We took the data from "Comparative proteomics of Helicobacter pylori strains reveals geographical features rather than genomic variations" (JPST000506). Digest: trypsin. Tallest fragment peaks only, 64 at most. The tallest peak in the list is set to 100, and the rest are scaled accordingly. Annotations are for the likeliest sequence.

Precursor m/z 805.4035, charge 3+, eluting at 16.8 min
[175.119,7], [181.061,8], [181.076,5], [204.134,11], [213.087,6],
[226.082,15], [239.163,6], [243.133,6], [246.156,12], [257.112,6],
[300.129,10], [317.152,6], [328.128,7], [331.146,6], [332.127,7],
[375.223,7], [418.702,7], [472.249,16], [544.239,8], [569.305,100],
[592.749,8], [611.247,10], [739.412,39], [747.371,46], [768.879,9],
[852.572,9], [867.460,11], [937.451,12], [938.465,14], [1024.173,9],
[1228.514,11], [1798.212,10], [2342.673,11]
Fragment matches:
y1: 175.119
b2: 213.087
y2: 246.156
y4: 472.249
y5: 569.305
y7: 739.412
y8: 867.460
Putative IDs:
  PDFEQNIATTTTNIQGLPPEAR with an M+1 precursor: 45%
  PDFEQNLATTTTDIQGLPPEAR: 20%
  PDFEQNIATTTTDIQGLPPEAR: 20%
Observed mass: 2413.189 Da (M+1 peak)